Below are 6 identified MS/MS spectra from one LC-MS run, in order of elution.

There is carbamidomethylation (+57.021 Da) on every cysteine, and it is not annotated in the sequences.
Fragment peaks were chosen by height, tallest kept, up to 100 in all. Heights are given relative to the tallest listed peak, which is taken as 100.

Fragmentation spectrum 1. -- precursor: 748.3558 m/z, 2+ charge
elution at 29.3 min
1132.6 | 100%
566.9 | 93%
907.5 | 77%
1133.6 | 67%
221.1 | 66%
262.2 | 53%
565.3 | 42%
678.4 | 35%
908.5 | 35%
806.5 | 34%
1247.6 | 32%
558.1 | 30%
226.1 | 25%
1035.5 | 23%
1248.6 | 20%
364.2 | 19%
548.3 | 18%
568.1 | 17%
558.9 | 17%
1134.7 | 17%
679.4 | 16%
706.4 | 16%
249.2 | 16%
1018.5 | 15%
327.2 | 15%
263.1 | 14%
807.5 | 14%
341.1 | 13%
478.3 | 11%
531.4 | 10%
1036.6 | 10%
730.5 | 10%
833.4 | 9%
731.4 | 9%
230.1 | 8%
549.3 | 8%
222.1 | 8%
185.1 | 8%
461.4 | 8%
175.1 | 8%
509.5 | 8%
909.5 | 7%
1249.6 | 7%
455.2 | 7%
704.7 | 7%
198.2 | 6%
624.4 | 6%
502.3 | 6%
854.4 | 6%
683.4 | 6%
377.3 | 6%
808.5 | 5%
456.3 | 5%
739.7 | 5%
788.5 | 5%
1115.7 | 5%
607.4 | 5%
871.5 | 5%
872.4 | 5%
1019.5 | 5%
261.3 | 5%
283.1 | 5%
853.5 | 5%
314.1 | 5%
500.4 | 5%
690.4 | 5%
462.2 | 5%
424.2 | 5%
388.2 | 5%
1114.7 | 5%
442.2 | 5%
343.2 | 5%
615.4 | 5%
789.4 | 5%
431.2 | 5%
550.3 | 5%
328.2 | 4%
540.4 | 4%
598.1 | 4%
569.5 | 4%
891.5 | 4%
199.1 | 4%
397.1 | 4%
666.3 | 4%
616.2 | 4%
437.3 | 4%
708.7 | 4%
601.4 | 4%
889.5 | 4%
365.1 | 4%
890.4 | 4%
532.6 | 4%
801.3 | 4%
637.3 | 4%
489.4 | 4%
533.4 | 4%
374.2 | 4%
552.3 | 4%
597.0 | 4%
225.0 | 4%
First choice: TFDPQTQLSTDSR
Confidence in the match: 99%
Bond coverage: 11 of 12
Order taken from the database: T1-F2
Identified fragments: y1 = 175.1, y2 = 262.2, y3 = 377.3, y4 = 478.3, y5 = 565.3, y6 = 678.4, y7 = 806.5, y8 = 907.5, y9 = 1035.5, y10 = 1132.6, y10^2+ = 566.9, y11 = 1247.6, b2 = 249.2, b3 = 364.2, b4 = 461.4, b6 = 690.4, b9 = 1018.5, y5-NH3 = 548.3, y7-H2O = 788.5, y8-H2O = 889.5, y10-H2O = 1114.7, a2 = 221.1, b3 isotope = 365.1, y5-NH3 isotope = 549.3, y6 isotope = 679.4, y7 isotope = 807.5, y8 isotope = 908.5, b9 isotope = 1019.5, y9 isotope = 1036.6, y10 isotope = 1133.6, y11 isotope = 1248.6

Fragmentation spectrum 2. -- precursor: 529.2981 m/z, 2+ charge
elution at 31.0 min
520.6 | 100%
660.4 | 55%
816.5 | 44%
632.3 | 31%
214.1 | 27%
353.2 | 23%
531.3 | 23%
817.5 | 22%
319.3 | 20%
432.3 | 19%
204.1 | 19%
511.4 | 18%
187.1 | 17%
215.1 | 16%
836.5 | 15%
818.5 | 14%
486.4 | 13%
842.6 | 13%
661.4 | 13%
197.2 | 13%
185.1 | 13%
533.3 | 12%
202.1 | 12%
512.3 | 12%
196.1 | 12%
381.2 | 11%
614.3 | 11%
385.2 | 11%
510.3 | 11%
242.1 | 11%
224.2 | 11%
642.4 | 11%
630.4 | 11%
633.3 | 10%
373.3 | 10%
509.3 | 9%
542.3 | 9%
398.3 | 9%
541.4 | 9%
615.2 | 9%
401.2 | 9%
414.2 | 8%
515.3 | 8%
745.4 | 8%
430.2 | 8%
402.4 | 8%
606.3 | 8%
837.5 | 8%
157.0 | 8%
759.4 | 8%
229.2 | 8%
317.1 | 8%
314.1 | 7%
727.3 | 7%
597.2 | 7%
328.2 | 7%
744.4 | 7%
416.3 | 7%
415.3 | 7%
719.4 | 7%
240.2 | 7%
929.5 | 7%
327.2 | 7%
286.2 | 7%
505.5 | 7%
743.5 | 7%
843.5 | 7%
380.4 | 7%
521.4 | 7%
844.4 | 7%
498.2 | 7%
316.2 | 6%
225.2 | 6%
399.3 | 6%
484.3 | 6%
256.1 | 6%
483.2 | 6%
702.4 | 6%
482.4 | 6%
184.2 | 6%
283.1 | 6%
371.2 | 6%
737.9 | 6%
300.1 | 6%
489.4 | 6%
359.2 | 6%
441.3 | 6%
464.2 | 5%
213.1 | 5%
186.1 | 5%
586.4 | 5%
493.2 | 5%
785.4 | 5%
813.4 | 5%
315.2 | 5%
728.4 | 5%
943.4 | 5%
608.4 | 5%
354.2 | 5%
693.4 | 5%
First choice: QLGVEVIDGK
Confidence in the match: 99%
Bond coverage: 8 of 9
Order taken from the database: G9-K10
Identified fragments: y2 = 204.1, y3 = 319.3, y4 = 432.3, y5 = 531.3, y6 = 660.4, y7 = 759.4, y8 = 816.5, y9 = 929.5, b2 = 242.1, b4 = 398.3, y2-NH3 = 187.1, y4-H2O = 414.2, y6-H2O = 642.4, b2-H2O = 224.2, b4-NH3 = 381.2, b5-H2O = 509.3, b5-NH3 = 510.3, b6-H2O = 608.4, b8-H2O = 836.5, a2 = 214.1, p-H2O^2+ = 520.6, y6 isotope = 661.4, y8 isotope = 817.5

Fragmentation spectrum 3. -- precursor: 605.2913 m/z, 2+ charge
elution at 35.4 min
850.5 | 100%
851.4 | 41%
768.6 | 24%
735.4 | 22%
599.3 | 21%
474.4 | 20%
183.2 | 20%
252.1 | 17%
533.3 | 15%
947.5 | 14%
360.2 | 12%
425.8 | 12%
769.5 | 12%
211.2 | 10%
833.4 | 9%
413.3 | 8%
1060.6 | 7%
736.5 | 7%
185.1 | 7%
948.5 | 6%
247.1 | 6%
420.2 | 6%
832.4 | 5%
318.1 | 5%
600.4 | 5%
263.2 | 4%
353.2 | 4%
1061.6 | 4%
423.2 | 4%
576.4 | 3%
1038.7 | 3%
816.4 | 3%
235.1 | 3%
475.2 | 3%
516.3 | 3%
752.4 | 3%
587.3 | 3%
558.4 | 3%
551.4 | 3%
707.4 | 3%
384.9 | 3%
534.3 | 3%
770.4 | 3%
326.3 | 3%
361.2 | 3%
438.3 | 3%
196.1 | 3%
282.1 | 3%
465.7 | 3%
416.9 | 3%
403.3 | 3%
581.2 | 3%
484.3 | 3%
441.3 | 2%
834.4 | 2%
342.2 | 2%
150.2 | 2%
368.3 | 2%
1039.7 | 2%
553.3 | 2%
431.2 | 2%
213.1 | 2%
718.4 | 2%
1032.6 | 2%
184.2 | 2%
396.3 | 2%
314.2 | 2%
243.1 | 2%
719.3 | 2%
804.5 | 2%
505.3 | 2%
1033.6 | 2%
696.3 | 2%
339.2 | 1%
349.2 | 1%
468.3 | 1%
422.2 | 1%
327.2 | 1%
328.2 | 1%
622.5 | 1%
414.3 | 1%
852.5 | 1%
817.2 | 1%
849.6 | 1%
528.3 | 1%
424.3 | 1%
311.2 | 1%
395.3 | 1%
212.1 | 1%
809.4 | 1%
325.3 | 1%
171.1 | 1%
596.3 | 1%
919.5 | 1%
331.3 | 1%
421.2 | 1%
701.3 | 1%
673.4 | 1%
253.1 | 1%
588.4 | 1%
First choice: NHPALAMDPIM
Confidence in the match: 99%
Bond coverage: 7 of 10
Order taken from the database: N1-H2, P3-A4, A6-M7
Identified fragments: y1 = 150.2, y2 = 263.2, y3 = 360.2, y4 = 475.2, b2 = 252.1, b4 = 420.2, b5 = 533.3, b7 = 735.4, b8 = 850.5, b8^2+ = 425.8, b9 = 947.5, b9^2+ = 474.4, b10 = 1060.6, y3-H2O = 342.2, b2-NH3 = 235.1, b4-NH3 = 403.3, b5-NH3 = 516.3, b6-NH3 = 587.3, b8-H2O = 832.4, b8-NH3 = 833.4, a6 = 576.4, a7 = 707.4, y3 isotope = 361.2, b4 isotope = 421.2, b5 isotope = 534.3, b7 isotope = 736.5, b8-NH3 isotope = 834.4, b8 isotope = 851.4, b9 isotope = 948.5, b10 isotope = 1061.6

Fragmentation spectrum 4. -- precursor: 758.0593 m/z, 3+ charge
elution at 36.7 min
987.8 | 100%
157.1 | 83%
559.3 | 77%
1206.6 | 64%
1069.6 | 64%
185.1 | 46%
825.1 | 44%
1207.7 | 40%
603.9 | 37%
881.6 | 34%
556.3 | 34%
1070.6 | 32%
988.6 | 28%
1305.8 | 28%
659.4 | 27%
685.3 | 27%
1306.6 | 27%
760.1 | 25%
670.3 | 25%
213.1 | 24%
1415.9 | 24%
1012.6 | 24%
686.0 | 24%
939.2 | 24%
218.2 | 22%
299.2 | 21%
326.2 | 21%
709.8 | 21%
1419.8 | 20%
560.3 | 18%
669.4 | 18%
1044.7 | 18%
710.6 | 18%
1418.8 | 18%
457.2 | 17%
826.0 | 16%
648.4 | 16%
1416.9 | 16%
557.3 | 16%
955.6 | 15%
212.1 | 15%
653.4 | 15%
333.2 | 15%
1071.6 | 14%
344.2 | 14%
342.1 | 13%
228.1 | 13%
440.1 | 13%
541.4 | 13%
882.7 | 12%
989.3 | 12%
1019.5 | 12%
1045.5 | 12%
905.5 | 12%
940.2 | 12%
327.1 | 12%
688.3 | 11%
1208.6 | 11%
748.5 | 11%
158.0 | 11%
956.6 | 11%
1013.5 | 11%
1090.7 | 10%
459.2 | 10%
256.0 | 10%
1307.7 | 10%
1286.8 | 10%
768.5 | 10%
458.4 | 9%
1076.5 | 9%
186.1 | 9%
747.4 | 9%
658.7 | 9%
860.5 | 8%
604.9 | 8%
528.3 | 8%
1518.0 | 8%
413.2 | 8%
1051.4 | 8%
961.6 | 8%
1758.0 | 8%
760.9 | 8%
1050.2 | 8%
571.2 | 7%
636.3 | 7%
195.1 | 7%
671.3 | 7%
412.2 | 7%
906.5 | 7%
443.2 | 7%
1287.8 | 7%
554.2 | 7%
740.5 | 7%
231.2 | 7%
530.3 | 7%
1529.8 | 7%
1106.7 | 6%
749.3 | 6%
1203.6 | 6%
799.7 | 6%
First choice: AINPDIMVIVHGGPVAEPEDAK
Confidence in the match: 99%
Bond coverage: 15 of 21
Order taken from the database: A1-I2, M7-V8, P14-A16, P18-E19, A21-K22
Identified fragments: y2 = 218.2, y3 = 333.2, y5 = 559.3, y6 = 688.3, y9 = 955.6, y10 = 1012.6, y11 = 1069.6, y12 = 1206.6, y12^2+ = 603.9, y13 = 1305.8, y13^2+ = 653.4, y14 = 1418.8, y14^2+ = 709.8, y16^2+ = 825.1, y17^2+ = 881.6, y18^2+ = 939.2, y19^2+ = 987.8, y20^2+ = 1044.7, b2 = 185.1, b3 = 299.2, b11 = 1203.6, b13^2+ = 659.4, y6-H2O = 670.3, b15-H2O^2+ = 748.5, b19-H2O^2+ = 961.6, a2 = 157.1, y5 isotope = 560.3, y9 isotope = 956.6, y10 isotope = 1013.5, y11 isotope = 1070.6, y12 isotope = 1207.7, y13 isotope = 1306.6

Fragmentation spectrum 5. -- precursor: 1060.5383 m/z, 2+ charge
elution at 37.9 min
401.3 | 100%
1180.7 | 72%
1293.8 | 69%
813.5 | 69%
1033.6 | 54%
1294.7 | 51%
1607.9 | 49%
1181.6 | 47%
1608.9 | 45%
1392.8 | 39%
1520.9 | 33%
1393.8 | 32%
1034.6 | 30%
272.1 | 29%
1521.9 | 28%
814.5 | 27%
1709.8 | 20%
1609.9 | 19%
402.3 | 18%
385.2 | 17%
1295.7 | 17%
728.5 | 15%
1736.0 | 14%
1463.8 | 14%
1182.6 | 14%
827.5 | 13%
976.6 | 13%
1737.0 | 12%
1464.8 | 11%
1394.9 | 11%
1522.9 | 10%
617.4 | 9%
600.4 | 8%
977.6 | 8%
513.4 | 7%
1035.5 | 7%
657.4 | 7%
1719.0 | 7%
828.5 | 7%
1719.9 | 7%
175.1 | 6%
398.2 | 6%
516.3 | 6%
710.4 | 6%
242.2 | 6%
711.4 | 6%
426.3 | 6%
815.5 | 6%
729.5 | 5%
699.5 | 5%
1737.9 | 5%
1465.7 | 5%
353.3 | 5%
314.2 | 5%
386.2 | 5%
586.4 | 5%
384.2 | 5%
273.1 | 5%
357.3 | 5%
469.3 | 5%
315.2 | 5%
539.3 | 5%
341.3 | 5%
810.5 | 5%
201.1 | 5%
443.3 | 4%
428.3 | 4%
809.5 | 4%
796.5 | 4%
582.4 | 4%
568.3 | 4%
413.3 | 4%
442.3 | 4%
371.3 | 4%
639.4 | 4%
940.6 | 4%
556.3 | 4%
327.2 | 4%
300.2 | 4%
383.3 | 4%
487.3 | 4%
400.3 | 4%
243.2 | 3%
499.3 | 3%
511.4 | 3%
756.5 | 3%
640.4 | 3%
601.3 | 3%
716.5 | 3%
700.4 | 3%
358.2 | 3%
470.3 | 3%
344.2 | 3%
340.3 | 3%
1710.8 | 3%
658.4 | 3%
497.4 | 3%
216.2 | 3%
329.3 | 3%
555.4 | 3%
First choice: AAELQSGAVIFGYPVTDPER
Confidence in the match: 99%
Bond coverage: 16 of 19
Order taken from the database: A1-E3, P18-E19
Identified fragments: y1 = 175.1, y3 = 401.3, y4 = 516.3, y5 = 617.4, y6 = 716.5, y7 = 813.5, y8 = 976.6, y9 = 1033.6, y10 = 1180.7, y11 = 1293.8, y12 = 1392.8, y13 = 1463.8, y14 = 1520.9, y15 = 1607.9, y16 = 1736.0, b3 = 272.1, b4 = 385.2, b5 = 513.4, b6 = 600.4, b7 = 657.4, b8 = 728.5, b9 = 827.5, b10 = 940.6, b17 = 1719.9, y3-H2O = 383.3, y3-NH3 = 384.2, y4-NH3 = 499.3, y6-NH3 = 699.5, y7-NH3 = 796.5, y16-NH3 = 1719.0, b6-H2O = 582.4, b7-H2O = 639.4, b8-H2O = 710.4, b9-H2O = 809.5, b9-NH3 = 810.5, a4 = 357.3, b4 isotope = 386.2, y3 isotope = 402.3, b6 isotope = 601.3, b7 isotope = 658.4, b8 isotope = 729.5, y7 isotope = 814.5, b9 isotope = 828.5, y8 isotope = 977.6, y9 isotope = 1034.6, y10 isotope = 1181.6, y11 isotope = 1294.7, y12 isotope = 1393.8, y13 isotope = 1464.8, y14 isotope = 1521.9, y15 isotope = 1608.9, y16 isotope = 1737.0

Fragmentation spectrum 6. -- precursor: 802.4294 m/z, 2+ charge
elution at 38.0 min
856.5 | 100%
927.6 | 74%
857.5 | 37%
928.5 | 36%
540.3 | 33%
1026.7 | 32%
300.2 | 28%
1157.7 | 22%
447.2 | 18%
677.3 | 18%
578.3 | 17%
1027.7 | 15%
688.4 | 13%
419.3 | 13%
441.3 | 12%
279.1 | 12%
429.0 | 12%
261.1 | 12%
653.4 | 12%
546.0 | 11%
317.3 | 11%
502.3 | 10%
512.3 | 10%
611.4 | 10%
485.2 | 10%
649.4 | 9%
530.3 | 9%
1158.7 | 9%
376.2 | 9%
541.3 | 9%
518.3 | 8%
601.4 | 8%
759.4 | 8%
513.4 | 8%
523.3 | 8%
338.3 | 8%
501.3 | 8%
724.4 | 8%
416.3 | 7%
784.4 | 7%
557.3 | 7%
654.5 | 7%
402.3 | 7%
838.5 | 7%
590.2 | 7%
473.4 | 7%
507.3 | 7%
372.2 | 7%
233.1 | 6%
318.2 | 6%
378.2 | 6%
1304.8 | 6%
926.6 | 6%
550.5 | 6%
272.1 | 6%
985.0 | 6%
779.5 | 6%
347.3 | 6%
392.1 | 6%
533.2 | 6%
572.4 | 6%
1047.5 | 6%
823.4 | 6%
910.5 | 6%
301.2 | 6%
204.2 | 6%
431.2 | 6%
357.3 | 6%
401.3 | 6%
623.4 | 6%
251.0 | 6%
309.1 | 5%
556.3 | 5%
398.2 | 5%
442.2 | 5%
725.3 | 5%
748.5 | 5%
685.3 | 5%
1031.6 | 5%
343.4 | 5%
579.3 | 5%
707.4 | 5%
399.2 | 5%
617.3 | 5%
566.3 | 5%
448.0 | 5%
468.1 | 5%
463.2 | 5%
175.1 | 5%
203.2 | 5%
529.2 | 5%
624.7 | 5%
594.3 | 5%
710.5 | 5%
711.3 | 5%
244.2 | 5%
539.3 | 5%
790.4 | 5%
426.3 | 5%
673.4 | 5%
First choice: ADLFMVAPASANVIGK
Confidence in the match: 99%
Bond coverage: 12 of 15
Order taken from the database: A1-L3, G15-K16
Identified fragments: y2 = 204.2, y3 = 317.3, y4 = 416.3, y5 = 530.3, y6 = 601.4, y7 = 688.4, y8 = 759.4, y9 = 856.5, y9^2+ = 429.0, y10 = 927.6, y11 = 1026.7, y12 = 1157.7, y13 = 1304.8, y13^2+ = 653.4, b3 = 300.2, b4 = 447.2, b5 = 578.3, b6 = 677.3, b7 = 748.5, y5-H2O = 512.3, y9-H2O = 838.5, y10-NH3 = 910.5, a4 = 419.3, a6 = 649.4, b4 isotope = 448.0, b5 isotope = 579.3, y9 isotope = 857.5, y10 isotope = 928.5, y11 isotope = 1027.7, y12 isotope = 1158.7

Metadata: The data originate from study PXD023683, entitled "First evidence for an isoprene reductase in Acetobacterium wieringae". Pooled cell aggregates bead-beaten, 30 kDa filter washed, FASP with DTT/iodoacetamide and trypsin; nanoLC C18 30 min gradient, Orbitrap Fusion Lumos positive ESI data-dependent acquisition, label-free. The sample: organism: enrichment culture (Acetobacterium wieringae and Comamonas sp.); material: cells; medium: H2/bicarbonate minimal medium; treatment: isoprene; time: 10 days. Digestion of the proteins employed trypsin. Tandem mass spectra were obtained on Orbitrap Fusion Lumos by means of HCD fragmentation. Fragment m/z values are accurate only to about 0.5.